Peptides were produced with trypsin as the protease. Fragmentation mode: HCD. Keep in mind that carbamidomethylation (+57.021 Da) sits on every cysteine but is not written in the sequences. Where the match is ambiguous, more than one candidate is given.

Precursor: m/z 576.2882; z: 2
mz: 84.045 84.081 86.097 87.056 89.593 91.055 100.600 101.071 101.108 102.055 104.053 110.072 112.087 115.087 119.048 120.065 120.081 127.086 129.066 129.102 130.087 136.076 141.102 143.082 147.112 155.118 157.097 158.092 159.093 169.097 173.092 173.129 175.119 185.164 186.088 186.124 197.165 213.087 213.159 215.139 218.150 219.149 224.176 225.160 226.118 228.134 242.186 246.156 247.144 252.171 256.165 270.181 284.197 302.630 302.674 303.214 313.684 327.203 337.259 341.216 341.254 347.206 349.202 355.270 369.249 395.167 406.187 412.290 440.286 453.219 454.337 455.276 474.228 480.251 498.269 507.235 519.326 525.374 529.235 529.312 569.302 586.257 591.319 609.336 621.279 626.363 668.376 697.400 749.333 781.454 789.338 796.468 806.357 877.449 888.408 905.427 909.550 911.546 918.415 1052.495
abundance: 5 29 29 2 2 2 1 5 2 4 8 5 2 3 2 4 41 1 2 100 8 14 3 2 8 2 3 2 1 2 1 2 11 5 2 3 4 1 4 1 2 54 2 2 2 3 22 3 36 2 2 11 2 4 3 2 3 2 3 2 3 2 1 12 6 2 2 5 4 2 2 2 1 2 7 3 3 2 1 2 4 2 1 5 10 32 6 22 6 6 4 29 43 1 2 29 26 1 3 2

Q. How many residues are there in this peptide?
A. It has 10 residues.

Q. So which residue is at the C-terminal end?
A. R (arginine).

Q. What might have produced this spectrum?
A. VFVGQNCTAR, 0.99

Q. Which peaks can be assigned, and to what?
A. 175.12 -> y1 +R | 246.16 -> y2 +A | 347.21 -> y3 +T | 507.24 -> y4 +C | 621.28 -> y5 +N | 749.33 -> y6 +Q | 806.36 -> y7 +G | 905.43 -> y8 +V | 453.22 -> y8(2+) | 1052.50 -> y9 +F | 247.14 -> b2 +VF | 158.09 -> y1-NH3 | 302.63 -> y5-NH3(2+) | 789.34 -> y7-NH3 | 395.17 -> y7-NH3(2+) | 888.41 -> b8-H2O | 219.15 -> a2 | 84.05 -> immonium Q-NH3 | 87.06 -> immonium N | 101.07 -> immonium Q | 112.09 -> immonium R-NH3 | 120.08 -> immonium F
Probably mixed in: IKIVAPPERK/2 at m/z 575.87, with 147.11 -> y1 | 242.19 -> b2 | 303.21 -> y2 | 355.27 -> b3 | 454.34 -> b4 | 525.37 -> b5 | 529.31 -> y4 | 626.36 -> y5 | 697.40 -> y6 | 796.47 -> y7 | 909.55 -> y8